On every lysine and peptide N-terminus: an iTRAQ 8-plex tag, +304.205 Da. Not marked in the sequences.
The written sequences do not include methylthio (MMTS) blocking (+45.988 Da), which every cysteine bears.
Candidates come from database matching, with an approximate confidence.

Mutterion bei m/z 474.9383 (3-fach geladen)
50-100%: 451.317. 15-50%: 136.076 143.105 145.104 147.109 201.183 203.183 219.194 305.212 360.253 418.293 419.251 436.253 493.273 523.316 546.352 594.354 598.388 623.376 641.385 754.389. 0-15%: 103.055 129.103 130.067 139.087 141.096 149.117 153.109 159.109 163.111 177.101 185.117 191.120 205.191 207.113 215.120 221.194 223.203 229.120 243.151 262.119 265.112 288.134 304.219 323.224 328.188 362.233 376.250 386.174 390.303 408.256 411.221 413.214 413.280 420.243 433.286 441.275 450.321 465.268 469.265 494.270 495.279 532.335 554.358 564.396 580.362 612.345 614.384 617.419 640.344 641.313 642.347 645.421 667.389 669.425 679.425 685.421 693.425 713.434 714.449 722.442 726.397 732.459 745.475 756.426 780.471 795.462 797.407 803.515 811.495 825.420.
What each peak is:
y1: 451.317
y2: 598.388
y3: 669.425
b1: 436.253
b2: 493.273
b3: 640.344
b4: 754.389
b5: 825.420
a1: 408.256
a3: 612.345
parent-17^3+: 469.265
tag ion: 305.212
Likeliest peptide: MGFNAFK
Match confidence: 0.99
Modifications: only the fixed ones
Share of listed intensity explained: 29%
Protein's organism: Homo sapiens

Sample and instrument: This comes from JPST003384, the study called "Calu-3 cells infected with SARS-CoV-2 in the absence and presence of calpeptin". The sample derives from Homo sapiens. Sample details: strain: Calu-3; material: cells. The proteins underwent trypsin digestion. MS used: TripleTOF 5600.